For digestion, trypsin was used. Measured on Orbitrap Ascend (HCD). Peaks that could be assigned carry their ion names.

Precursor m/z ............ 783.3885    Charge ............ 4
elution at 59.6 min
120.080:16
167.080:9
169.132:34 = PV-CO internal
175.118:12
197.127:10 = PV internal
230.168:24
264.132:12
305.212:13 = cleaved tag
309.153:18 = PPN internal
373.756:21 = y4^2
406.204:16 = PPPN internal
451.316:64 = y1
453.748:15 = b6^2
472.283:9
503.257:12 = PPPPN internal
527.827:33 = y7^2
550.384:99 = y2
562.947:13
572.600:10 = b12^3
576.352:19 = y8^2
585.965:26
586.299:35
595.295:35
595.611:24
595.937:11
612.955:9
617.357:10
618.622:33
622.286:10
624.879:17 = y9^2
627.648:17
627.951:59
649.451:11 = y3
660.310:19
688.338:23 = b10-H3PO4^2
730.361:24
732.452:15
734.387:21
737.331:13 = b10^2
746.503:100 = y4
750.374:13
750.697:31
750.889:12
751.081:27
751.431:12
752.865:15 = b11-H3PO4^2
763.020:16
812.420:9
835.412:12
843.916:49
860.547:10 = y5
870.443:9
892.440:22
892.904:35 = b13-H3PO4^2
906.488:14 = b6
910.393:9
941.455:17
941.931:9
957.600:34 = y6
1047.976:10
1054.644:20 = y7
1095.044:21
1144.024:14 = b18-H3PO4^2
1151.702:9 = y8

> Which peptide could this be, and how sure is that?
[+304.2071]-AGTRTDS[+79.9663]REDEIS[+79.9663]PPPPNPVVK[+304.2071] [0.98]